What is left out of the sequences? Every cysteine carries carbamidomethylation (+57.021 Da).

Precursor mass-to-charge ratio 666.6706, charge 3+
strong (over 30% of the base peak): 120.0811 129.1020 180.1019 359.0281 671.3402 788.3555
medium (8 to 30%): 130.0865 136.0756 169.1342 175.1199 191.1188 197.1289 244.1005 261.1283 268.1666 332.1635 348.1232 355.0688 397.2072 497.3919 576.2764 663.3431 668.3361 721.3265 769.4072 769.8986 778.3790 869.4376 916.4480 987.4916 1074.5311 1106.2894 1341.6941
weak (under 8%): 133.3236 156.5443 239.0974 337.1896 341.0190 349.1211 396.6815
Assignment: LM(ox)AEPVPGISAKPDESNAR (confident, 99%)
PTMs: oxidation on M2
Monoisotopic mass: 1996.9888 Da
Matched intensity: 45%
Measured neutral mass: 1996.990 Da
Stretches of unproven order: L1-M2, P5-V6, P7-I9, P13-D14, E15-A18
Fragment ions: 175.1199 y1; 197.1289 b2-CH4SO; 261.1283 b2; 268.1666 b3-CH4SO; 332.1635 b3; 348.1232 int(M(ox)AE); 397.2072 b4-CH4SO; 576.2764 y5; 671.3402 y13++; 769.4072 y15++; 788.3555 y7; 869.4376 y17++; 916.4480 y8; 987.4916 y9; 1074.5311 y10; 1341.6941 y13

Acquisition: Digested with trypsin. The instrument was Q Exactive HF.